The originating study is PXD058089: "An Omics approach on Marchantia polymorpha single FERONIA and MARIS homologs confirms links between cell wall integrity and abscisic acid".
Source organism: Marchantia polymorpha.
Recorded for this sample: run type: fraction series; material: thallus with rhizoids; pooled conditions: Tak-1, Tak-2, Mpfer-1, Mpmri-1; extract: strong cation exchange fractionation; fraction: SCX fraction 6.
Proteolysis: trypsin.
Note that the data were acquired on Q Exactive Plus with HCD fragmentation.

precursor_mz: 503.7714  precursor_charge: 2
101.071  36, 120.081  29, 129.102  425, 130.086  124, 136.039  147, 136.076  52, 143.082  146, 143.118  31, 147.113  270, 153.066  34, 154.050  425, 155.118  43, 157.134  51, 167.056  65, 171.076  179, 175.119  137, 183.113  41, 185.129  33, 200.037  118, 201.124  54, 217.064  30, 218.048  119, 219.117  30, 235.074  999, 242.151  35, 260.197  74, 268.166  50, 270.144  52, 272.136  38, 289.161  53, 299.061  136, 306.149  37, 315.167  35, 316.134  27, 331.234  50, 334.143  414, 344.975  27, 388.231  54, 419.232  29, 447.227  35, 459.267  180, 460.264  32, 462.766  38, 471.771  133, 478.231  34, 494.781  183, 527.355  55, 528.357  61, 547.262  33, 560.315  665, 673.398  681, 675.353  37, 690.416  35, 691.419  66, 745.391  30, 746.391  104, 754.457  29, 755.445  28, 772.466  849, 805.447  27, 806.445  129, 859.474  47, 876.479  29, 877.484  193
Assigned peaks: 175.119 -> y1 +R | 289.161 -> y2 +N | 388.231 -> y3 +V | 459.267 -> y4 +A | 560.315 -> y5 +T | 673.398 -> y6 +L | 772.466 -> y7 +V | 235.074 -> b2 +SM(ox) | 334.143 -> b3 +V | 447.227 -> b4 +L | 272.136 -> y2-NH3 | 754.457 -> y7-H2O | 755.445 -> y7-NH3 | 171.076 -> b2-CH4SO | 217.064 -> b2-H2O | 270.144 -> b3-CH4SO | 316.134 -> b3-H2O | 306.149 -> a3 | 419.232 -> a4 | 471.771 -> precursor-CH4SO 2+
Candidates, best first:
1. SM(ox)VLTAVNR [almost certain]
Elemental formula: C41H75N13O14S
Calculated monoisotopic mass: 1005.5277 Da
Precursor mass error: +0.5 ppm
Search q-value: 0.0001
Probably co-isolated: KADYPVAIK, charge 2, m/z 502.79; its peaks: 147.113 -> y1 | 260.197 -> y2 | 315.167 -> b3 | 331.234 -> y3 | 478.231 -> b4 | 527.355 -> y5 | 690.416 -> y6 | 745.391 -> b7 | 805.447 -> y7 | 876.479 -> y8